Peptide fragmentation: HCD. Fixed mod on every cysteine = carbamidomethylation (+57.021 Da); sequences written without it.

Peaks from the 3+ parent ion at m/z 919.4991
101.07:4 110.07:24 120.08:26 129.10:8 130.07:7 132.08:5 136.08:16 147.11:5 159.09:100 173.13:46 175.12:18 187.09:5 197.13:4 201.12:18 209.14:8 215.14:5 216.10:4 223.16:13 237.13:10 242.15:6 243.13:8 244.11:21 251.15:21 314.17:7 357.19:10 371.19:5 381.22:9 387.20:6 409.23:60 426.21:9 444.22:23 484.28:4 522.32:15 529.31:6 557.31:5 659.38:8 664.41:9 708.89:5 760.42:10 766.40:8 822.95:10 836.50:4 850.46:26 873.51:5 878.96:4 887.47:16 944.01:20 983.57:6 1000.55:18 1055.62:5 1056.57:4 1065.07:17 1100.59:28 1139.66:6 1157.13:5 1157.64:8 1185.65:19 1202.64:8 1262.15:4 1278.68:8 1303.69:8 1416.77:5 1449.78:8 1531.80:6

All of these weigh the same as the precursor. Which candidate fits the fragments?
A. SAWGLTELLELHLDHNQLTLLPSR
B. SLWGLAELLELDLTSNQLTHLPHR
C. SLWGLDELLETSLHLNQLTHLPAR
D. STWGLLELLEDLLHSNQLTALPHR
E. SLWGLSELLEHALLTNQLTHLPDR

B, SLWGLAELLELDLTSNQLTHLPHR.

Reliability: near certain, 99%
Marked peaks: 175.12 [y1], 409.23 [y3], 522.32 [y4], 659.38 [y5], 760.42 [y6], 873.51 [y7], 1202.64 [y10], 1303.69 [y11], 1416.77 [y12], 708.89 [y12++], 1531.80 [y13], 766.40 [y13++], 822.95 [y14++], 887.47 [y15++], 944.01 [y16++], 1000.55 [y17++], 1065.07 [y18++], 1100.59 [y19++], 1157.13 [y20++], 1185.65 [y21++], 1278.68 [y22++], 201.12 [b2], 387.20 [b3], 444.22 [b4], 557.31 [b5], 1056.57 [y18-NH3++], 426.21 [b4-H2O], 173.13 [a2], 529.31 [a5], 197.13 [LT-H2O internal], 215.14 [LT internal], 223.16 [HL-CO internal], 242.15 [QL internal], 243.13 [EL internal], 244.11 [WG internal], 251.15 [HL internal], 314.17 [LAE internal], 357.19 [LWG internal], 371.19 [GLAE internal], 101.07 [immonium Q], 110.07 [immonium H], 159.09 [immonium W], 1157.64 [y20++ isotope]